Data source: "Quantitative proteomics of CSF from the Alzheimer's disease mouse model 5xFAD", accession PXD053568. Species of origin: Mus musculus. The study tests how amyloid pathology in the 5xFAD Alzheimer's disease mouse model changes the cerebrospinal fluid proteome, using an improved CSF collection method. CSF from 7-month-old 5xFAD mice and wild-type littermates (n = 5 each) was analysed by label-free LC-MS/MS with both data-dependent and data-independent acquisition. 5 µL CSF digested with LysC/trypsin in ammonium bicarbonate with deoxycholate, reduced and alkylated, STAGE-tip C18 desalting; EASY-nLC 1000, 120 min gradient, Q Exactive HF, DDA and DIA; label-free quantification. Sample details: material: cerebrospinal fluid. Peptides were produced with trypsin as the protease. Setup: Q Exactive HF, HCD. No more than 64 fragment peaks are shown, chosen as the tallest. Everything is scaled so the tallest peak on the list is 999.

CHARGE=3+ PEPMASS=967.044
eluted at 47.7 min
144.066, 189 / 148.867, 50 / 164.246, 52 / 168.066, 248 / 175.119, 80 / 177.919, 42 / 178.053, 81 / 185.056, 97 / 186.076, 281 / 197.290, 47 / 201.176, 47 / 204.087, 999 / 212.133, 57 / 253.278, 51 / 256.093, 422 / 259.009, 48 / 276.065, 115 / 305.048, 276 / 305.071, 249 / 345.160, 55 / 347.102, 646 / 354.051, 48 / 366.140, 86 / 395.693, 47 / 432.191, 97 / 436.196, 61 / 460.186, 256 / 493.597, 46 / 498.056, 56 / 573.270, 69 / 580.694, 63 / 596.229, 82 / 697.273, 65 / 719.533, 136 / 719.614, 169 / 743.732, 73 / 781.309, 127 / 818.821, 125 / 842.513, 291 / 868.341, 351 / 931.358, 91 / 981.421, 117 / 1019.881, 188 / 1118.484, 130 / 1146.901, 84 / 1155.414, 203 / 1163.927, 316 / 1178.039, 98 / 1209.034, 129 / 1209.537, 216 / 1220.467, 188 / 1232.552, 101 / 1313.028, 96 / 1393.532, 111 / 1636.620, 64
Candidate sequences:
1. DC(cam)ALIC(cam)QC(cam)QNGADC(cam)DHISGQC(cam)TC(cam)R	near certain, 99%
Chemical formula: C108H175N39O43S6
Calculated mass: 2898.1030 Da
Share of listed intensity explained: 42%
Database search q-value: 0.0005
From protein: Multiple epidermal growth factor-like domains protein 10 (Megf10, Q6DIB5)
Protein positions: 754-777
Measured neutral mass: 2898.110 Da
Ions assigned:
144.066, 189 "unassigned" / 148.867, 50 "unassigned" / 164.246, 52 "unassigned" / 168.066, 248 "unassigned" / 175.119, 80 "y1" / 177.919, 42 "unassigned" / 178.053, 81 "unassigned" / 185.056, 97 "unassigned" / 186.076, 281 "unassigned" / 197.290, 47 "unassigned" / 201.176, 47 "unassigned" / 204.087, 999 "unassigned" / 212.133, 57 "unassigned" / 253.278, 51 "unassigned" / 256.093, 422 "unassigned" / 259.009, 48 "unassigned" / 276.065, 115 "b2" / 305.048, 276 "unassigned" / 305.071, 249 "unassigned" / 345.160, 55 "internal C(cam)AL" / 347.102, 646 "b3" / 354.051, 48 "unassigned" / 366.140, 86 "unassigned" / 395.693, 47 "unassigned" / 432.191, 97 "a4" / 436.196, 61 "y3" / 460.186, 256 "b4" / 493.597, 46 "unassigned" / 498.056, 56 "unassigned" / 573.270, 69 "b5" / 580.694, 63 "unassigned" / 596.229, 82 "y4" / 697.273, 65 "y11^2+" / 719.533, 136 "unassigned" / 719.614, 169 "unassigned" / 743.732, 73 "unassigned" / 781.309, 127 "y6" / 818.821, 125 "y14^2+" / 842.513, 291 "unassigned" / 868.341, 351 "y7" / 931.358, 91 "y16-NH3^2+" / 981.421, 117 "y8" / 1019.881, 188 "y17^2+" / 1118.484, 130 "y9" / 1146.901, 84 "unassigned" / 1155.414, 203 "y19-NH3^2+" / 1163.927, 316 "y19^2+" / 1178.039, 98 "unassigned" / 1209.034, 129 "unassigned" / 1209.537, 216 "unassigned" / 1220.467, 188 "y20^2+" / 1232.552, 101 "unassigned" / 1313.028, 96 "unassigned" / 1393.532, 111 "y11" / 1636.620, 64 "y14"